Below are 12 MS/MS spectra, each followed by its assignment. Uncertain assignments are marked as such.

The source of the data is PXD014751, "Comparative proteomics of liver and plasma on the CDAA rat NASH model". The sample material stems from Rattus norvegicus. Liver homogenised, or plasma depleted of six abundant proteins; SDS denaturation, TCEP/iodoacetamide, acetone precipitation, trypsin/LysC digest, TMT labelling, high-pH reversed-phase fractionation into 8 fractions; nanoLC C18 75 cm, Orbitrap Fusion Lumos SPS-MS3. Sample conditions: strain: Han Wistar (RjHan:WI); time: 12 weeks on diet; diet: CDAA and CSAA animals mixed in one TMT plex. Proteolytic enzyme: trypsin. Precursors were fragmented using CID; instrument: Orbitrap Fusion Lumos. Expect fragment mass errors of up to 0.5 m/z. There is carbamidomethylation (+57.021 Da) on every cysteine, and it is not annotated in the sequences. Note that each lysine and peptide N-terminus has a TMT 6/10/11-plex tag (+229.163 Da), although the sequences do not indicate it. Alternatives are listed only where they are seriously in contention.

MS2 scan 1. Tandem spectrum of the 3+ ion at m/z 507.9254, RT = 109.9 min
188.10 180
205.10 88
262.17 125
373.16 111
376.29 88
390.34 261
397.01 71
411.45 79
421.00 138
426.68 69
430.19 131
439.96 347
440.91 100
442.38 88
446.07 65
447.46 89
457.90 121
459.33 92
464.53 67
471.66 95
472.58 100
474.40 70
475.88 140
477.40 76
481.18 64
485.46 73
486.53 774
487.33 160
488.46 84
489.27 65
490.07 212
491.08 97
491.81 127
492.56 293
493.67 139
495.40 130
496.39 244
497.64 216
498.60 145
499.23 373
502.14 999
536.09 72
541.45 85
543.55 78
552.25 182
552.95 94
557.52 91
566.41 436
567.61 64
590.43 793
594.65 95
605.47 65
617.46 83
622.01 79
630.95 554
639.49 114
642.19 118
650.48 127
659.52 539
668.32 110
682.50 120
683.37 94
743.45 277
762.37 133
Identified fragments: 205.10 (y1); 262.17 (y2); 642.19 (y5); 390.34 (y6^2); 590.43 (y10^2); 442.38 (b2); 541.45 (b3); 743.45 (b5); 566.41 (b8^2); 630.95 (b9^2); 659.52 (b10^2); 439.96 (b10^3); 373.16 (y3-H2O); 622.01 (b9-H2O^2); 502.14 (parent-H2O^3)
Top hit: IVVSDHNHEGW
Match confidence: almost certain, 99%
Chemical formula: C65[13C]4H101N18[15N]O20
Neutral mass: 1520.754 Da

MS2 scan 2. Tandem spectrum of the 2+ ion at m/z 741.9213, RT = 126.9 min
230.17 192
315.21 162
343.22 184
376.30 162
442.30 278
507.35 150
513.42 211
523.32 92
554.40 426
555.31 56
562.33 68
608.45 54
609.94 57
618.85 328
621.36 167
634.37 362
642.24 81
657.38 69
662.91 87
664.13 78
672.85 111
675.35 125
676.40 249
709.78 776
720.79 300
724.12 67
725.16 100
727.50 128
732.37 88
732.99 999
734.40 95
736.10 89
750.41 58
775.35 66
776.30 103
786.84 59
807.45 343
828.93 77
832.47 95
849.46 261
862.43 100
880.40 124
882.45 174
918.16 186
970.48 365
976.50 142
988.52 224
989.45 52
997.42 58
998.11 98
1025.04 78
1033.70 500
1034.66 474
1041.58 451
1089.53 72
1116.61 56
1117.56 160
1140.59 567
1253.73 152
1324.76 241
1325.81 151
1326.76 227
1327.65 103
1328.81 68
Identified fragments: 376.30 (y1); 507.35 (y2); 621.36 (y3); 750.41 (y4); 807.45 (y5); 970.48 (y6); 1041.58 (y7); 1140.59 (y8); 343.22 (b1); 442.30 (b2); 513.42 (b3); 676.40 (b4); 862.43 (b6); 976.50 (b7); 732.37 (y4-H2O); 1089.53 (b8-H2O); 315.21 (a1); 732.99 (parent-H2O^2)
Top hit: IVAYGENMK
Match confidence: almost certain, 99%
Chemical formula: C61[13C]8H113N13[15N]2O18S
Protein's organism: Rattus norvegicus
Neutral mass: 1481.828 Da

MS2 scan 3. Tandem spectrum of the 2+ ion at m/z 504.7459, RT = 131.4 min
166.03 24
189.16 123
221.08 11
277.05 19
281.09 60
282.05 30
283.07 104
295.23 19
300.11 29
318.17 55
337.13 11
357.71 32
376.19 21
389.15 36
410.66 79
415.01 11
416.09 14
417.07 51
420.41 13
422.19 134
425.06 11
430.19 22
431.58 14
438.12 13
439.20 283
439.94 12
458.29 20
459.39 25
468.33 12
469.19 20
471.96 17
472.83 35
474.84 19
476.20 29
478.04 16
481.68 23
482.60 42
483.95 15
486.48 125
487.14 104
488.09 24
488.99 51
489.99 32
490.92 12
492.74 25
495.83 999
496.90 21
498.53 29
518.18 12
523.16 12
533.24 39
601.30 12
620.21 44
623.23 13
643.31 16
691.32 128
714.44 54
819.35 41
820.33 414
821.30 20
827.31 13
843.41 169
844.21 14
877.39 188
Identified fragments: 189.16 (y2); 318.17 (y3); 389.15 (y4); 476.20 (y5); 533.24 (b3); 620.21 (b4); 691.32 (b5); 820.33 (b6); 877.39 (b7); 300.11 (y3-H2O); 458.29 (y5-H2O); 495.83 (parent-H2O^2); 821.30 (b6+i)
Top hit: DGMSAEGL
Match confidence: almost certain, 98%
Chemical formula: C38[13C]4H70N9[15N]O16S
Protein's organism: Rattus norvegicus
Neutral mass: 1007.477 Da

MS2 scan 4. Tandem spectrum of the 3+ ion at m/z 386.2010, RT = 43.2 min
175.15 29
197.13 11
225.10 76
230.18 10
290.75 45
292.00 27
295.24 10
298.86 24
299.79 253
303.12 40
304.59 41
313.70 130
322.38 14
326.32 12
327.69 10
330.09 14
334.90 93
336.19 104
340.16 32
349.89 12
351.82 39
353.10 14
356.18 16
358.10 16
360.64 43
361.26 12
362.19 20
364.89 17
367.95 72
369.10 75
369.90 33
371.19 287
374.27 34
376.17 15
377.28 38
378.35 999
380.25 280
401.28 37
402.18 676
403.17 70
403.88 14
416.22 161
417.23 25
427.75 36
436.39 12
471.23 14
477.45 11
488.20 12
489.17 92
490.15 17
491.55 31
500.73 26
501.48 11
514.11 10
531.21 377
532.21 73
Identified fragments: 175.15 (y1); 303.12 (y2); 416.22 (y3); 531.21 (y4); 334.90 (y5^2); 378.35 (y6^2); 402.18 (b2); 489.17 (b3); 313.70 (b4^2); 371.19 (b5^2); 374.27 (a2); 380.25 (parent-H2O^3); 403.17 (b2+i); 417.23 (y3+i); 490.15 (b3+i); 532.21 (y4+i)
Top hit: GDSHDLQR
Match confidence: almost certain, 99%
Chemical formula: C44[13C]4H78N15[15N]O17
Neutral mass: 1155.581 Da

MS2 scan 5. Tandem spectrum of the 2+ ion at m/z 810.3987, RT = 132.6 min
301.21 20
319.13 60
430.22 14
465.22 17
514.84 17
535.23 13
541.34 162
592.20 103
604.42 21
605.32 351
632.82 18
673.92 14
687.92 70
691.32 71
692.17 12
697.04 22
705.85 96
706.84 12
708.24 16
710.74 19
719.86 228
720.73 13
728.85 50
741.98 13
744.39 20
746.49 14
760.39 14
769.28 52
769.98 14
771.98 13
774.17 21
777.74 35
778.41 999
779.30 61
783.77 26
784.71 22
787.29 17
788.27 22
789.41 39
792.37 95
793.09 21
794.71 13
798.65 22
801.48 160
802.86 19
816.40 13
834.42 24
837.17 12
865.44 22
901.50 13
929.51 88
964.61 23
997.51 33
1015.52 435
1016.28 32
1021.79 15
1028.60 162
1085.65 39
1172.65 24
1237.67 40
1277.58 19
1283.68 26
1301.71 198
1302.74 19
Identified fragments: 319.13 (y2); 535.23 (y4); 592.20 (y5); 691.32 (y6); 1015.52 (y9); 605.32 (b3); 929.51 (b6); 1028.60 (b7); 1085.65 (b8); 1172.65 (b9); 1301.71 (b10); 719.86 (b11^2); 301.21 (y2-H2O); 997.51 (y9-H2O); 1283.68 (b10-H2O); 801.48 (parent-H2O^2); 692.17 (y6+i); 1302.74 (b10+i)
Top hit: IM[Oxidation]DPNIVGSEHY
Match confidence: almost certain, 99%
Chemical formula: C68[13C]4H111N16[15N]O23S
Neutral mass: 1618.783 Da

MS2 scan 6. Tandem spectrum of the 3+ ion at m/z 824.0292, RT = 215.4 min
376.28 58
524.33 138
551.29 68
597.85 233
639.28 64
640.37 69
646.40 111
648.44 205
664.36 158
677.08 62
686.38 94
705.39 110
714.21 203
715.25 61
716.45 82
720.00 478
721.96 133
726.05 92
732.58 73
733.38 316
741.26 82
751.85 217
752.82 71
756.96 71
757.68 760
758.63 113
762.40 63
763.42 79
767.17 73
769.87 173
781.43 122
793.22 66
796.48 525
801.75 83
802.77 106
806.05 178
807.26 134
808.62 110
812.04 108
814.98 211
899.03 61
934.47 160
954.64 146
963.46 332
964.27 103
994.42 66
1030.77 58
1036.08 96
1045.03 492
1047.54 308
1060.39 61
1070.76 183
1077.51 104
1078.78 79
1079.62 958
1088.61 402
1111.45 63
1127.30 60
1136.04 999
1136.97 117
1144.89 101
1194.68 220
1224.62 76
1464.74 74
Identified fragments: 934.47 (b6); 1047.54 (b7); 524.33 (b7^2); 1194.68 (b8); 597.85 (b8^2); 648.44 (b9^2); 705.39 (b10^2); 769.87 (b11^2); 899.03 (b13^2); 963.46 (b14^2); 1045.03 (b15^2); 1088.61 (b16^2); 1144.89 (b17^2); 954.64 (b14-H2O^2); 1036.08 (b15-H2O^2); 1079.62 (b16-H2O^2); 1136.04 (b17-H2O^2)
Top hit: QTACDELFTNEEEEYSLY
Match confidence: about even, 60%
Neutral mass: 2469.066 Da

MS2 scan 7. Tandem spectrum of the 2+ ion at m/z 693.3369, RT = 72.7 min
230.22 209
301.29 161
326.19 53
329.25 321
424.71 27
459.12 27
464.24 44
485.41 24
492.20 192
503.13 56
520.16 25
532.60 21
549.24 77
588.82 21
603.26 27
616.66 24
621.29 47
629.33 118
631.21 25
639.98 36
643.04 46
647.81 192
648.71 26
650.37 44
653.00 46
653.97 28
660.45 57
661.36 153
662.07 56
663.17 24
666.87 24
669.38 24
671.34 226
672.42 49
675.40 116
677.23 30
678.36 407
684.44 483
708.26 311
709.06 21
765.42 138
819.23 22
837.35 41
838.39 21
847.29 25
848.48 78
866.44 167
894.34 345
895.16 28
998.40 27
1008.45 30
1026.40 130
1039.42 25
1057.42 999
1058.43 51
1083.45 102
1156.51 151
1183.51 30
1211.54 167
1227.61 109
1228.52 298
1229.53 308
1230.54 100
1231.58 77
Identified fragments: 520.16 (y4); 621.29 (y5); 708.26 (y6); 837.35 (y7); 894.34 (y8); 1057.42 (y9); 329.25 (b1); 492.20 (b2); 549.24 (b3); 678.36 (b4); 765.42 (b5); 866.44 (b6); 1026.40 (b7); 1083.45 (b8); 1211.54 (b9); 503.13 (y4-NH3); 603.26 (y5-H2O); 819.23 (y7-H2O); 1039.42 (y9-H2O); 660.45 (b4-H2O); 661.36 (b4-NH3); 848.48 (b6-H2O); 1008.45 (b7-H2O); 301.29 (a1); 464.24 (a2); 650.37 (a4); 1183.51 (a9); 684.44 (parent-H2O^2); 895.16 (y8+i); 1058.43 (y9+i)
Top hit: VYGESTCGQR
Match confidence: almost certain, 99%
Chemical formula: C54[13C]4H93N16[15N]O20S
Protein's organism: Rattus norvegicus
Neutral mass: 1384.659 Da

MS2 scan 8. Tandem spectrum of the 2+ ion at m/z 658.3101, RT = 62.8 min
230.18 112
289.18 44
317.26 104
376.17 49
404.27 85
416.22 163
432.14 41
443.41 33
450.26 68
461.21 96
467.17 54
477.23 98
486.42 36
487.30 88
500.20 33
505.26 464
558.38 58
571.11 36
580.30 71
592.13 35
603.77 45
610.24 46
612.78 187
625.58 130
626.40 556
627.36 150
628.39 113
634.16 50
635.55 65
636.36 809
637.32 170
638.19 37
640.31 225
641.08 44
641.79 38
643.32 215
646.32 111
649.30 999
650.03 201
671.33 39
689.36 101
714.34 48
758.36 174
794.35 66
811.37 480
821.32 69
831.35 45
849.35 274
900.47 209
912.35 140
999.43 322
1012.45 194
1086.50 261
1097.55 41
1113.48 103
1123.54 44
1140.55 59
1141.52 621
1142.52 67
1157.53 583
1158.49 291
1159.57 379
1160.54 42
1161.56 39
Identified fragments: 467.17 (y3); 714.34 (y5); 811.37 (y6); 912.35 (y7); 999.43 (y8); 500.20 (y8^2); 317.26 (b1); 404.27 (b2); 505.26 (b3); 689.36 (b5); 849.35 (b6); 1012.45 (b7); 1141.52 (b8); 450.26 (y3-NH3); 610.24 (y4-NH3); 794.35 (y6-NH3); 487.30 (b3-H2O); 671.33 (b5-H2O); 831.35 (b6-H2O); 1123.54 (b8-H2O); 289.18 (a1); 376.17 (a2); 477.23 (a3); 1113.48 (a8); 649.30 (parent-H2O^2); 1142.52 (b8+i)
Top hit: SSTPSCYER
Match confidence: almost certain, 99%
Chemical formula: C51[13C]4H87N14[15N]O20S
Protein's organism: Rattus norvegicus
Neutral mass: 1314.606 Da

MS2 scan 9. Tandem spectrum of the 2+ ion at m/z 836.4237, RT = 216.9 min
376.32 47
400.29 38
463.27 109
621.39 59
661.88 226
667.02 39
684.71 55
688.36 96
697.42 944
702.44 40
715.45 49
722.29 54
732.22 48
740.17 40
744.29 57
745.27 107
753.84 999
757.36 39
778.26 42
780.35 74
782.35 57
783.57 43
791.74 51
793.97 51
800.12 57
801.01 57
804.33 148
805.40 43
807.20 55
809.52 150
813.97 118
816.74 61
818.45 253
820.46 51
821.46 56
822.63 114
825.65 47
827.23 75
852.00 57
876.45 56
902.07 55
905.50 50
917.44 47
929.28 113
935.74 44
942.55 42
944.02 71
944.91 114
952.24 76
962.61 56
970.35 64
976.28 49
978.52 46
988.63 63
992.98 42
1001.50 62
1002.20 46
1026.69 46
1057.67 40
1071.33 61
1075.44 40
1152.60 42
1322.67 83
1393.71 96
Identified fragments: 463.27 (y4); 1152.60 (b9); 1322.67 (b11); 1393.71 (b12); 745.27 (y7-H2O)
Top hit: SVAGSYDNEGIAIF
Match confidence: highly likely, 85%
Chemical formula: C72[13C]4H115N16[15N]O25
Protein's organism: Rattus norvegicus
Neutral mass: 1670.833 Da

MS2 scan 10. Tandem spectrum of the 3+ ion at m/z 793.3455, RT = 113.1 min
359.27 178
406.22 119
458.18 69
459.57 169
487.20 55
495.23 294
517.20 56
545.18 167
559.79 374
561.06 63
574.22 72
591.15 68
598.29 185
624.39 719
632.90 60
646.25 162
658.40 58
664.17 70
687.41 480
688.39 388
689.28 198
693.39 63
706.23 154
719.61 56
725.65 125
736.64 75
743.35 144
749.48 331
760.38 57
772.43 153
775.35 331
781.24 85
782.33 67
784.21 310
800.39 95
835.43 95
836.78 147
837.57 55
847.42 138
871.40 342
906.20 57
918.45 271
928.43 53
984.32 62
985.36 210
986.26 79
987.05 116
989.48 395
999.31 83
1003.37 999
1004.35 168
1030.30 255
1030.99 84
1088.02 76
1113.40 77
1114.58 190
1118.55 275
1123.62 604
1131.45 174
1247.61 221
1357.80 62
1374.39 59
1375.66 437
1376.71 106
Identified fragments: 406.22 (y4); 591.15 (y6); 706.23 (y7); 835.43 (y8); 1003.37 (y10); 1131.45 (y11); 359.27 (b1); 487.20 (b2); 687.41 (b4); 847.42 (b5); 918.45 (b6); 989.48 (b7); 495.23 (b7^2); 1118.55 (b8); 559.79 (b8^2); 1247.61 (b9); 624.39 (b9^2); 1375.66 (b10); 772.43 (b12^2); 836.78 (b13^2); 987.05 (b16^2); 1030.30 (b17^2); 1088.02 (b18^2); 1123.62 (b19^2); 517.20 (y5-NH3); 985.36 (y10-H2O); 1113.40 (y11-H2O); 1114.58 (b19-H2O^2); 986.26 (y10-H2O+i); 1004.35 (y10+i); 1376.71 (b10+i)
Top hit: EQSICAAEEQPAEDGQSDAN
Match confidence: almost certain, 99%
Chemical formula: C91[13C]4H149N26[15N]O42S
Protein's organism: Rattus norvegicus
Neutral mass: 2377.015 Da

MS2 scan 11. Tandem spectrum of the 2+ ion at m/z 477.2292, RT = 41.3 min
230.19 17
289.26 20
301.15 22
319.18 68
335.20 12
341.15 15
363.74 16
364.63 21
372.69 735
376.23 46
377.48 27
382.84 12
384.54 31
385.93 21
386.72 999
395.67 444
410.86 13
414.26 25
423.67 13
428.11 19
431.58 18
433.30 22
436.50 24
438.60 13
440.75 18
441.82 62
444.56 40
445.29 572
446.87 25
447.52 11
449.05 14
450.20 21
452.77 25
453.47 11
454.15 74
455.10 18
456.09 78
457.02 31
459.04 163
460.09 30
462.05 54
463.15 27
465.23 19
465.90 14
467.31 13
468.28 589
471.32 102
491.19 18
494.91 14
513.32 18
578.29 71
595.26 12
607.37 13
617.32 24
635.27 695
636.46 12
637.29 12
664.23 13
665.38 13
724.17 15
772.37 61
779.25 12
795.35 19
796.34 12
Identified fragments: 578.29 (b4); 635.27 (b5); 772.37 (b6); 386.72 (b6^2); 301.15 (y2-H2O); 617.32 (b5-H2O); 289.26 (a1); 468.28 (parent-H2O^2); 636.46 (b5+i)
Top hit: SSSSGHY
Match confidence: highly likely, 95%
Chemical formula: C37[13C]4H61N10[15N]O15
Neutral mass: 952.444 Da

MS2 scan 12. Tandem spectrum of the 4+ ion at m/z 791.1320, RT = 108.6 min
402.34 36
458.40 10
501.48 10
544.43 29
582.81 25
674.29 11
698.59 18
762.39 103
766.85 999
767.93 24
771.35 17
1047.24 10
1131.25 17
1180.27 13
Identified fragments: 402.34 (y5^2); 544.43 (y10^3); 582.81 (y11^3); 771.35 (b5); 766.85 (parent-H3PO4^4)
Top hit: EGEEPTVYS[Phospho]DDEEPKDEAARK
Match confidence: about even, 60%
Other candidates: EGEEPTVY[Phospho]SDDEEPKDEAARK (less likely, 10%); EGEEPT[Phospho]VYSDDEEPKDEAARK (less likely, 10%)
The fragments leave the site open.
Neutral mass: 3160.499 Da